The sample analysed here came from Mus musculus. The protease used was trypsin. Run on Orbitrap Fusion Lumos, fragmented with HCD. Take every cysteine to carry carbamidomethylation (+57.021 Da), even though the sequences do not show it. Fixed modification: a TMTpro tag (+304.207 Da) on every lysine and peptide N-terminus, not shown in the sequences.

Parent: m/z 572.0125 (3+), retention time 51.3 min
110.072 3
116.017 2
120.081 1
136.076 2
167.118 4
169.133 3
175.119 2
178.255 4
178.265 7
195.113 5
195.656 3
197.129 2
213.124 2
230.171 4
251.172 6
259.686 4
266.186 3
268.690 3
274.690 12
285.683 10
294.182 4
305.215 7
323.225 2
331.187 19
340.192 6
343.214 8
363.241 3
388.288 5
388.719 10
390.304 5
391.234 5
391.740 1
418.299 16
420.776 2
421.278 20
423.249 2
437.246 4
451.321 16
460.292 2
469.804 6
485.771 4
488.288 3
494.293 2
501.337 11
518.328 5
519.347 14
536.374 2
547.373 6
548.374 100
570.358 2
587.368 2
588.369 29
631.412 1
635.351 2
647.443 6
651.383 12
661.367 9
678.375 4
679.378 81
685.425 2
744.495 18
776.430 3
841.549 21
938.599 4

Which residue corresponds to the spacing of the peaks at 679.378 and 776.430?
The residue mass of proline (P) is 97.053, which matches the gap of 97.052.

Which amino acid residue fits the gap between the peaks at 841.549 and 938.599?
Delta = 97.050; match: proline (P) (residue mass 97.053).

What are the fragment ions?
{"y1+ +K": 451.321, "y2+ +P": 548.374, "y2++": 274.690, "y3+ +V": 647.443, "y4+ +P": 744.495, "y5+ +P": 841.549, "y5++": 421.278, "y6+ +P": 938.599, "y6++": 469.804, "y7++ +P": 518.328, "b1+ +I": 418.299, "b2+ +T": 519.347, "b3+ +C": 679.378, "b4+ +P": 776.430, "b2-H2O+": 501.337, "b3-H2O+": 661.367, "a1+": 390.304, "a3+": 651.383, "int PP-CO": 167.118, "int PV-CO": 169.133, "int PP": 195.113, "int PV": 197.129, "int PPV": 294.182, "int PPPV": 391.234, "int PPPPV": 488.288, "tag ion": 305.215}

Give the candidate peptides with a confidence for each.
ITCPPPPVPK
Certainty: 99%

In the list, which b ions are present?
b1, b2, b3 and b4.

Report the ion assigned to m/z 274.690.
The peak at m/z 274.690 is assigned to y2++, which represents the last 2 residues (PK), charge 2+.

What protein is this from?
Beta-2-glycoprotein 1 (Apoh, Q01339), residues 140 to 149; it is shared, with other genes numbering 1.

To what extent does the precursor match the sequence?
We calculate m/z 572.0121, so the error is +0.7 ppm.